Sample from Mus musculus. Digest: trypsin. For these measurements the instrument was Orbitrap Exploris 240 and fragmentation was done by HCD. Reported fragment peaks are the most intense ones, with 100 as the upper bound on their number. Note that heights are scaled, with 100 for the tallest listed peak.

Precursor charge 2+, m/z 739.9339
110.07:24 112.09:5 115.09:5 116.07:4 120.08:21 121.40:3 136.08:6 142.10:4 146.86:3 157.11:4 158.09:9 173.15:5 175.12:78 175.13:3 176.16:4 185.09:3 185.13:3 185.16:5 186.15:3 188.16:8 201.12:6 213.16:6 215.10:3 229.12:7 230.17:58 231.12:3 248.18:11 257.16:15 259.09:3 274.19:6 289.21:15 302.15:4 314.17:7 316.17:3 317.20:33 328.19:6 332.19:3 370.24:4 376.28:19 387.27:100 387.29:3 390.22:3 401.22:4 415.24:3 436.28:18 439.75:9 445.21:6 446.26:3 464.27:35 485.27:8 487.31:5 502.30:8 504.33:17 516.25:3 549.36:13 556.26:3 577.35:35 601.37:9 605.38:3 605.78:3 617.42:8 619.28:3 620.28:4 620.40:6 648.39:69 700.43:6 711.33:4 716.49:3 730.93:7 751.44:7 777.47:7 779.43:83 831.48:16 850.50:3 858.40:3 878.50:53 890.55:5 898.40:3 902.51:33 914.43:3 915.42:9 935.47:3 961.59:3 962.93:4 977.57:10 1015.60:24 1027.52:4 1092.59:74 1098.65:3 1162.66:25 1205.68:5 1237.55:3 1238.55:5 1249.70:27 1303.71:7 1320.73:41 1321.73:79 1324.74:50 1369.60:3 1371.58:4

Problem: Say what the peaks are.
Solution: 112.09 (Imm-R-NH3), 120.08 (Imm-F), 157.11 (y1-H2O), 158.09 (y1-NH3), 175.12 (y1), 185.13 (int(LA)), 185.16 (int(IV-CO)), 201.12 (int(DI-CO)), 213.16 (int(IV)), 215.10 (int(VD)), 229.12 (int(DI)), 230.17 (tag ion), 231.12 (int(MV)), 257.16 (y2-NH3), 274.19 (y2), 289.21 (a1), 302.15 (int(AMV)), 314.17 (int(VVD)), 316.17 (int(LAM)), 317.20 (b1), 328.19 (int(VDI)), 332.19 (int(FLA)), 370.24 (y3-NH3), 387.27 (y3), 401.22 (int(AMVV)), 415.24 (int(LAMV)), 436.28 (a2), 445.21 (int(MVVD)), 446.26 (b2-H2O), 464.27 (b2), 485.27 (y4-NH3), 502.30 (y4), 549.36 (a3), 577.35 (b3), 601.37 (y5), 620.40 (a4), 648.39 (b4), 700.43 (y6), 730.93 (prec-H2O^2), 751.44 (a5), 779.43 (b5), 831.48 (y7), 850.50 (a6), 878.50 (b6), 902.51 (y8), 977.57 (b7), 1015.60 (y9), 1092.59 (b8), 1162.66 (y10), 1205.68 (b9)

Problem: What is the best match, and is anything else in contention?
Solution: [+229.1629]-SFLAMVVDIVR
How sure: firm, 99%